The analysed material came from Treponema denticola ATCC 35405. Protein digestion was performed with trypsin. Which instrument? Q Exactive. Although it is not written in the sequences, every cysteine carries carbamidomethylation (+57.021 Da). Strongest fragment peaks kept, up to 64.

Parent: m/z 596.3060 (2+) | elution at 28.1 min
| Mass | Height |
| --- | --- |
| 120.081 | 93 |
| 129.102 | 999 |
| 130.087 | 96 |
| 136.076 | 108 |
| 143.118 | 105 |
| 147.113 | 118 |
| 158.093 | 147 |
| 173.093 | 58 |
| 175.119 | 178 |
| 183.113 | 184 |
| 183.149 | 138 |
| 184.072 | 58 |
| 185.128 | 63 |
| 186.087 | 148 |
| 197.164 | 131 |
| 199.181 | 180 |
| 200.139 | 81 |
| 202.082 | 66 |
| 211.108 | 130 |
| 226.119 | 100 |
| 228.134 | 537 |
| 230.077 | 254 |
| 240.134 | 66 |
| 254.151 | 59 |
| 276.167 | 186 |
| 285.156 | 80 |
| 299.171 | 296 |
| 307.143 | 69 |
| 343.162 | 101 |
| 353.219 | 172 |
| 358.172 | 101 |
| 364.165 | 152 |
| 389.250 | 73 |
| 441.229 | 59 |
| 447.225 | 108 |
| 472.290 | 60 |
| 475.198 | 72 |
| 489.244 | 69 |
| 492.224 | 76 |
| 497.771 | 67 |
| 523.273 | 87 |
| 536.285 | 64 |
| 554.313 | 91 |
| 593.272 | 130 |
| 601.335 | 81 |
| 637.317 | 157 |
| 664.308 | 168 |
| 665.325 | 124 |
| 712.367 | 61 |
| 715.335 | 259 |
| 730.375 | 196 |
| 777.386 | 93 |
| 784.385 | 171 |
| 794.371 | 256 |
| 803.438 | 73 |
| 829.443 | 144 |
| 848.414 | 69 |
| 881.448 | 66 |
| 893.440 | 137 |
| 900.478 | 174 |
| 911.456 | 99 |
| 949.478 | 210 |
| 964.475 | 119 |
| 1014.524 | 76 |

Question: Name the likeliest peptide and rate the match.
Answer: INAVEEM[Oxidation]NKK - 99%

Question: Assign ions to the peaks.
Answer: {"y1-18": 129.102, "y1-17": 130.087, "y1": 147.113, "a2": 200.139, "b2-17": 211.108, "b2": 228.134, "int(NAV)": 285.156, "b3": 299.171, "y3": 389.250, "y7^2": 447.225, "y4-64": 472.290, "y4": 536.285, "y5": 665.325, "y6-64": 730.375, "y6": 794.371, "y7-64": 829.443, "y7": 893.440, "y8-64": 900.478, "y8": 964.475, "y9-64": 1014.524}
Looks chimeric with: KITAIATQGCK (2+, m/z 595.83): y2 307.143, y3 364.165, y4 492.224, y5 593.272, y6 664.308, y9 949.478